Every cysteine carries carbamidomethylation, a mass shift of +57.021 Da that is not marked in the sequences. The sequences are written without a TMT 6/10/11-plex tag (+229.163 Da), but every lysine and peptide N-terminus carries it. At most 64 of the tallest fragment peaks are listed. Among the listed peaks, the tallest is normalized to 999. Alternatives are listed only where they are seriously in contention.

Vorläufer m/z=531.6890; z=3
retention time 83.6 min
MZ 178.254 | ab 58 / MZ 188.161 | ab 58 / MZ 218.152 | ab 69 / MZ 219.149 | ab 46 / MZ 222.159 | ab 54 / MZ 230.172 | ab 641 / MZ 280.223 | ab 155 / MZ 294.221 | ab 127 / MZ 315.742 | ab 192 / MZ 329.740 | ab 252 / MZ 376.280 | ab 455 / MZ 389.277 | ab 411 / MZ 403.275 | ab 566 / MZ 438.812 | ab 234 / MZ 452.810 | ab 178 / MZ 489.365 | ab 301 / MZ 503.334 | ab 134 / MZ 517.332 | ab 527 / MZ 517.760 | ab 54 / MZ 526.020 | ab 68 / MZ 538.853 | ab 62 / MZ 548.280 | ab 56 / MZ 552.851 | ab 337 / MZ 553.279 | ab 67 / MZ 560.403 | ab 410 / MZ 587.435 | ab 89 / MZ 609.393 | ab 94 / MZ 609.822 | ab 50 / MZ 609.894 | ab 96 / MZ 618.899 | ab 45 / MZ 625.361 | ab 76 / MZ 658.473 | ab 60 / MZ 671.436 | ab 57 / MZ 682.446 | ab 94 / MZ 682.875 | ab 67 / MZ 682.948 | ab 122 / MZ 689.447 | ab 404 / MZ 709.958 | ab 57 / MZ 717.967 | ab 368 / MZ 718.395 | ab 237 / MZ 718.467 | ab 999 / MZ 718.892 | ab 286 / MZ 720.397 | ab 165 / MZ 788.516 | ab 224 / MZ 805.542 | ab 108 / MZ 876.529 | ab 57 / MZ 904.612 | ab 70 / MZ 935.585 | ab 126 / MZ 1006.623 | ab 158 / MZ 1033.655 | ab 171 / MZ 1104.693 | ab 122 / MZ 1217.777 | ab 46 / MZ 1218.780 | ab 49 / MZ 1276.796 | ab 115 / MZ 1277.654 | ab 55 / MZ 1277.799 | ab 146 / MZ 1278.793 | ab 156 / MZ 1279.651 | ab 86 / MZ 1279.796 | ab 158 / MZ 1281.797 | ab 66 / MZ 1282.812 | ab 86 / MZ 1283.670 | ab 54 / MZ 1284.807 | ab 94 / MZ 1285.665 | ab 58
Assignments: 230.172 is intact tag | 294.221 is b1++ | 329.740 is b2++ | 376.280 is y1 | 403.275 is b3++ | 452.810 is b4++ | 489.365 is y2 | 517.332 is b5++ | 552.851 is b6++ | 560.403 is y3 | 587.435 is b1 | 609.393 is b7++ | 609.894 is b7++ isotope | 658.473 is b2 | 671.436 is y4-H2O | 689.447 is y4 | 788.516 is y5 | 805.542 is b3 | 904.612 is b4 | 935.585 is y6 | 1006.623 is y7 | 1033.655 is b5 | 1104.693 is b6 | 1217.777 is b7 | 1218.780 is b7 isotope
Possible peptides:
1) KAFVEALK (99%)
Mods: only the fixed ones | Theoretical neutral mass: 1592.0270 Da | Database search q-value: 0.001 | Organism: Desulfitobacterium hafniense | Neutral mass: 1592.045 Da

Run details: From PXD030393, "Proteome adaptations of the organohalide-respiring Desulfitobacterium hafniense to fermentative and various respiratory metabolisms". The sample derives from Desulfitobacterium hafniense DCB-2. The sample: strain: DCB-2; material: cells; extract: OFF-Gel peptide fraction; fraction: 11. Proteolytic enzyme: trypsin. How were the spectra acquired? On Orbitrap Fusion Lumos, using HCD.